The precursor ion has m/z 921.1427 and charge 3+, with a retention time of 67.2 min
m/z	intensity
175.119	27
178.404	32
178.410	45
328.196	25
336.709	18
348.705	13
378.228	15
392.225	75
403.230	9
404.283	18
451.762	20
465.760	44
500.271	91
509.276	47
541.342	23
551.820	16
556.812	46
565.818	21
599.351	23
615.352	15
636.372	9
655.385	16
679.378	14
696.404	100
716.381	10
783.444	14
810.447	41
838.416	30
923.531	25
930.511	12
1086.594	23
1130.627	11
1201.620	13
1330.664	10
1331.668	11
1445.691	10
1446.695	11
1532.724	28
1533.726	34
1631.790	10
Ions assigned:
* 175.12 = y1
* 403.23 = y3
* 599.35 = y5
* 696.40 = y6
* 348.71 = y6^2
* 810.45 = y7
* 923.53 = y8
* 1086.59 = y9
* 1201.62 = y10
* 1330.66 = y11
* 1445.69 = y12
* 1532.72 = y13
* 1631.79 = y14
* 404.28 = b1
* 541.34 = b2
* 655.39 = b3
* 328.20 = b3^2
* 783.44 = b4
* 392.23 = b4^2
* 930.51 = b5
* 465.76 = b5^2
* 509.28 = b6^2
* 1130.63 = b7
* 565.82 = b7^2
* 615.35 = b8^2
* 716.38 = b10^2
* 838.42 = b12^2
* 679.38 = y6-NH3
* 500.27 = b6-H2O^2
* 556.81 = b7-H2O^2
* 1331.67 = y11 iso1
* 1446.70 = y12 iso1
* 1533.73 = y13 iso1
Best hit: [TMTpro]-VHNQFSLVSDEDYLNPPVIDR (secure, 99%)
Modifications: a TMTpro tag on the N-terminus
Precursor error: +0.7 ppm
Matched intensity: 85%
Cleavages seen: 18 of 20
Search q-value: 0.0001
Protein match: Intermembrane lipid transfer protein VPS13C (VPS13C, Q709C8)
Protein positions: 1271-1291
Observed mass: 2760.406 Da

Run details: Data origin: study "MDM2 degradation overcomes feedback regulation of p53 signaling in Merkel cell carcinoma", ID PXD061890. The sample was taken from Homo sapiens. Proteins were cut into peptides with trypsin. Instrument = Orbitrap Fusion Lumos; fragmentation = HCD.